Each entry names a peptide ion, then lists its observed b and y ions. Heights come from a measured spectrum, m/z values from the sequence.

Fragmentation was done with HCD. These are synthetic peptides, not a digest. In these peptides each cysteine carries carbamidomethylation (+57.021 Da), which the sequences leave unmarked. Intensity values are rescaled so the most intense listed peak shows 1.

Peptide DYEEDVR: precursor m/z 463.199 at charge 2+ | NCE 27
175.119 ... 0.08 <y1>, 274.187 ... 0.47 <y2>, 279.098 ... 0.20 <b2>, 389.214 ... 0.11 <y3>, 405.685 ... 0.03 <y6^2>, 408.140 ... 0.03 <b3>, 518.257 ... 0.34 <y4>, 647.299 ... 1.00 <y5>

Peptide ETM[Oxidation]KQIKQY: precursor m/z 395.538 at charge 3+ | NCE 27
104.051 ... 0.08 <immonium M>, 182.081 ... 1.00 <y1>, 231.098 ... 0.04 <b2>, 310.140 ... 0.22 <y2>, 404.240 ... 0.12 <y6^2>, 438.235 ... 0.68 <y3>, 477.758 ... 0.18 <y7^2>, 502.266 ... 0.09 <b8^2>, 528.281 ... 0.25 <y8^2>, 551.319 ... 0.22 <y4>,
634.286 ... 0.06 <b5>, 679.377 ... 0.08 <y5>, 747.371 ... 0.08 <b6>, 807.472 ... 0.06 <y6>

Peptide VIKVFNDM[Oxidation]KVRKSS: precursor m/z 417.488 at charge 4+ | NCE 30
106.050 ... 0.02 <y1>, 213.160 ... 0.05 <b2>, 321.177 ... 0.03 <y3>, 341.255 ... 0.06 <b3>, 408.734 ... 0.07 <b7^2>, 426.242 ... 0.22 <y7^2>, 477.278 ... 0.09 <y4>, 483.755 ... 0.08 <y8^2>, 485.598 ... 0.45 <y12^3>, 523.292 ... 0.33 <y13^3>,
540.777 ... 0.23 <y9^2>, 576.346 ... 0.14 <y5>, 614.311 ... 0.50 <y10^2>, 663.845 ... 1.00 <y11^2>, 704.441 ... 0.08 <y6>, 727.893 ... 0.29 <y12^2>, 851.477 ... 0.04 <y7>, 1080.547 ... 0.03 <y9>

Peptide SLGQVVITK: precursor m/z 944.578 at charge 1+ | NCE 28
201.123 ... 0.13 <b2>, 248.160 ... 0.31 <y2>, 361.245 ... 0.47 <y3>, 386.203 ... 0.31 <b4>, 460.313 ... 0.95 <y4>, 485.272 ... 0.91 <b5>, 559.381 ... 0.24 <y5>, 584.340 ... 1.00 <b6>, 697.424 ... 0.48 <b7>, 744.461 ... 0.20 <y7>

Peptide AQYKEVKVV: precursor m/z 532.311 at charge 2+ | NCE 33
118.086 ... 0.09 <y1>, 200.103 ... 1.00 <b2>, 217.155 ... 0.44 <y2>, 345.250 ... 0.18 <y3>, 351.231 ... 0.02 <y6^2>, 363.166 ... 0.16 <b3>, 424.237 ... 0.10 <b7^2>, 432.763 ... 0.11 <y7^2>, 444.318 ... 0.08 <y4>, 473.771 ... 0.48 <b8^2>,
491.261 ... 0.08 <b4>, 496.792 ... 0.04 <y8^2>, 573.361 ... 0.09 <y5>, 620.304 ... 0.41 <b5>, 701.456 ... 0.16 <y6>, 719.372 ... 0.70 <b6>, 847.467 ... 0.24 <b7>, 864.519 ... 0.32 <y7>, 946.536 ... 0.05 <b8>

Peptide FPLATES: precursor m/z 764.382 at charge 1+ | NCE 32
235.092 ... 0.13 <y2>, 245.128 ... 1.00 <b2>, 336.140 ... 0.11 <y3>, 358.213 ... 0.72 <b3>, 429.250 ... 0.66 <b4>, 520.261 ... 0.11 <y5>, 530.297 ... 0.23 <b5>, 617.314 ... 0.46 <y6>, 659.340 ... 0.21 <b6>

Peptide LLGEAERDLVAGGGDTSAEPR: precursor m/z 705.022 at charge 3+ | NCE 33
175.119 ... 0.09 <y1>, 227.175 ... 0.22 <b2>, 272.172 ... 0.59 <y2>, 284.197 ... 0.04 <b3>, 401.214 ... 0.05 <y3>, 413.239 ... 0.02 <b4>, 442.727 ... 0.08 <b8^2>, 472.251 ... 0.10 <y4>, 473.715 ... 0.02 <y10^2>, 499.269 ... 0.01 <b9^2>,
509.233 ... 0.02 <y11^2>, 559.283 ... 0.21 <y5>, 660.331 ... 0.33 <y6>, 750.874 ... 0.05 <y15^2>, 775.358 ... 0.09 <y7>, 815.395 ... 0.04 <y16^2>, 832.380 ... 0.11 <y8>, 850.914 ... 0.17 <y17^2>, 884.447 ... 0.21 <b8>, 889.401 ... 0.17 <y9>,
915.435 ... 0.05 <y18^2>, 943.946 ... 1.00 <y19^2>, 946.422 ... 0.46 <y10>, 997.531 ... 0.27 <b9>, 1000.488 ... 0.17 <y20^2>, 1017.460 ... 0.41 <y11>, 1096.600 ... 0.20 <b10>, 1116.528 ... 0.04 <y12>, 1167.637 ... 0.07 <b11>, 1224.658 ... 0.02 <b12>,
1229.612 ... 0.03 <y13>, 1281.680 ... 0.02 <b13>

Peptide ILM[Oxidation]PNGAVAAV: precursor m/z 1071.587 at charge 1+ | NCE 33
189.123 ... 0.06 <y2>, 227.175 ... 0.53 <b2>, 374.211 ... 1.00 <b3>, 585.307 ... 0.06 <b5>, 642.328 ... 0.11 <b6>, 698.383 ... 0.91 <y8>, 713.365 ... 0.30 <b7>, 812.433 ... 0.16 <b8>, 883.471 ... 0.09 <b9>

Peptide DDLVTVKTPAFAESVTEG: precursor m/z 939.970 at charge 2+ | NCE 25
205.082 ... 0.10 <y2>, 231.061 ... 0.03 <b2>, 306.130 ... 1.00 <y3>, 344.145 ... 0.83 <b3>, 405.198 ... 0.12 <y4>, 443.214 ... 0.68 <b4>, 492.230 ... 0.17 <y5>, 544.261 ... 0.32 <b5>, 594.319 ... 0.10 <b11^2>, 621.273 ... 0.10 <y6>,
629.838 ... 0.32 <b12^2>, 643.330 ... 0.25 <b6>, 692.310 ... 0.12 <y7>, 694.359 ... 0.59 <b13^2>, 718.867 ... 0.03 <y14^2>, 737.875 ... 0.66 <b14^2>, 771.425 ... 0.08 <b7>, 787.409 ... 0.17 <b15^2>, 837.933 ... 0.88 <b16^2>, 839.378 ... 0.05 <y8>,
872.472 ... 0.53 <b8>, 902.454 ... 0.20 <b17^2>, 1007.468 ... 0.20 <y10>, 1040.562 ... 0.20 <b10>, 1108.516 ... 0.08 <y11>, 1187.631 ... 0.24 <b11>, 1236.611 ... 0.20 <y12>, 1258.668 ... 0.14 <b12>, 1335.679 ... 0.07 <y13>, 1387.710 ... 0.19 <b13>,
1474.742 ... 0.07 <b14>, 1573.811 ... 0.03 <b15>

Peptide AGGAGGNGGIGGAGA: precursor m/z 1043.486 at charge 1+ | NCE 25
314.146 ... 0.02 <b5>, 332.156 ... 0.05 <y5>, 371.167 ... 0.02 <b6>, 445.241 ... 0.06 <y6>, 485.210 ... 0.10 <b7>, 502.262 ... 0.11 <y7>, 542.232 ... 0.08 <b8>, 559.283 ... 0.39 <y8>, 599.253 ... 0.14 <b9>, 673.326 ... 0.15 <y9>,
712.337 ... 1.00 <b10>, 730.348 ... 0.17 <y10>, 769.359 ... 0.31 <b11>, 787.369 ... 0.40 <y11>, 826.380 ... 0.22 <b12>, 858.406 ... 0.10 <y12>, 897.417 ... 0.85 <b13>, 915.428 ... 0.30 <y13>, 954.439 ... 0.30 <b14>, 972.449 ... 0.08 <y14>

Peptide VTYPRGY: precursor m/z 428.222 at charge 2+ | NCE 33
182.081 ... 0.13 <y1>, 201.123 ... 0.16 <b2>, 246.632 ... 0.02 <y4^2>, 328.164 ... 0.04 <y5^2>, 395.204 ... 0.06 <y3>, 492.257 ... 0.97 <y4>, 655.320 ... 1.00 <y5>, 756.367 ... 0.87 <y6>

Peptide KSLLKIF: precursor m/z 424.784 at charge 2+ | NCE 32
166.086 ... 1.00 <y1>, 216.134 ... 0.08 <b2>, 279.170 ... 0.24 <y2>, 329.218 ... 0.14 <b3>, 342.244 ... 0.08 <b6^2>, 407.265 ... 0.41 <y3>, 442.302 ... 0.57 <b4>, 520.349 ... 0.19 <y4>, 570.397 ... 0.62 <b5>, 633.433 ... 0.05 <y5>,
683.481 ... 0.14 <b6>, 720.465 ... 0.22 <y6>

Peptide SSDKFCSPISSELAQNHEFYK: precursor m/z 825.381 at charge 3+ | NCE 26
147.113 ... 0.39 <y1>, 175.071 ... 0.10 <b2>, 310.176 ... 0.35 <y2>, 418.193 ... 0.26 <b4>, 419.198 ... 0.13 <y6^2>, 455.192 ... 0.23 <b8^2>, 457.245 ... 0.32 <y3>, 511.734 ... 0.19 <b9^2>, 518.746 ... 0.29 <y8^2>, 555.250 ... 0.16 <b10^2>,
565.262 ... 0.42 <b5>, 575.288 ... 0.32 <y9^2>, 586.287 ... 0.16 <y4>, 639.809 ... 0.19 <y10^2>, 663.288 ... 0.29 <b12^2>, 683.325 ... 0.16 <y11^2>, 719.830 ... 0.13 <b13^2>, 723.346 ... 0.23 <y5>, 725.292 ... 0.29 <b6>, 726.841 ... 0.35 <y12^2>,
812.324 ... 0.52 <b7>, 819.377 ... 0.71 <b15^2>, 831.910 ... 0.52 <y14^2>, 837.389 ... 0.42 <y6>, 875.426 ... 0.45 <y15^2>, 876.399 ... 0.19 <b16^2>, 944.928 ... 0.10 <b17^2>, 955.441 ... 0.68 <y16^2>, 965.448 ... 0.61 <y7>, 1009.450 ... 0.29 <b18^2>,
1022.461 ... 0.42 <b9>, 1028.975 ... 0.90 <y17^2>, 1036.485 ... 1.00 <y8>, 1082.984 ... 0.39 <b19^2>, 1093.023 ... 0.19 <y18^2>, 1109.493 ... 0.13 <b10>, 1149.569 ... 0.55 <y9>, 1150.536 ... 0.42 <y19^2>, 1164.516 ... 0.29 <b20^2>, 1278.611 ... 0.23 <y10>,
1325.568 ... 0.32 <b12>, 1438.652 ... 0.10 <b13>, 1452.675 ... 0.32 <y12>, 1509.689 ... 0.06 <b14>

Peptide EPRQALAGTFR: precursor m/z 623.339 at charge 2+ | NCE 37
175.119 ... 0.11 <y1>, 322.187 ... 0.02 <y2>, 383.204 ... 0.01 <b3>, 480.257 ... 0.04 <y4>, 510.291 ... 0.04 <y9^2>, 551.294 ... 0.08 <y5>, 558.817 ... 1.00 <y10^2>, 664.378 ... 0.06 <y6>, 695.383 ... 0.02 <b6>, 735.415 ... 0.08 <y7>,
823.442 ... 0.01 <b8>, 863.473 ... 0.11 <y8>, 924.490 ... 0.02 <b9>